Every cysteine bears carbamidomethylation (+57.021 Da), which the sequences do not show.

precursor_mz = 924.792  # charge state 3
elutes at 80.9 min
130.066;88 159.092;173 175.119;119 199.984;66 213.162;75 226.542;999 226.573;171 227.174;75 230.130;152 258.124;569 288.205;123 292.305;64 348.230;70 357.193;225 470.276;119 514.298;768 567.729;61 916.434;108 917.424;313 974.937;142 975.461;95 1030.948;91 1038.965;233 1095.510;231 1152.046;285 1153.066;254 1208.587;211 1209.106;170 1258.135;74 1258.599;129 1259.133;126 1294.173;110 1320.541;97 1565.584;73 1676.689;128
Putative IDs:
#1 WAVLLIQDGNQRDEFAGETDPELR, 0.90
Modifications: none
Formula: C121H186N34O41
Intensity explained: 59%
Bond coverage: 11 of 23
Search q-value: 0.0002
Observed mass: 2771.354 Da
Peak identities:
m/z 159.092: immonium W
m/z 175.119: y1
m/z 213.162: int(VL)
m/z 227.174: int(LL)
m/z 230.130: a2
m/z 258.124: b2
m/z 288.205: y2
m/z 357.193: b3
m/z 470.276: b4
m/z 514.298: y4
m/z 916.434: y8
m/z 917.424: y16++
m/z 974.937: y17++
m/z 1038.965: y18++
m/z 1095.510: y19++
m/z 1152.046: y20++
m/z 1208.587: y21++
m/z 1258.135: y22++

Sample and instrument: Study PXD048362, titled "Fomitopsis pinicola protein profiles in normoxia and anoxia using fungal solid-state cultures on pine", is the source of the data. The material is from Fomitopsis pinicola. Proteins were digested with trypsin. Instrument | Orbitrap Exploris 480.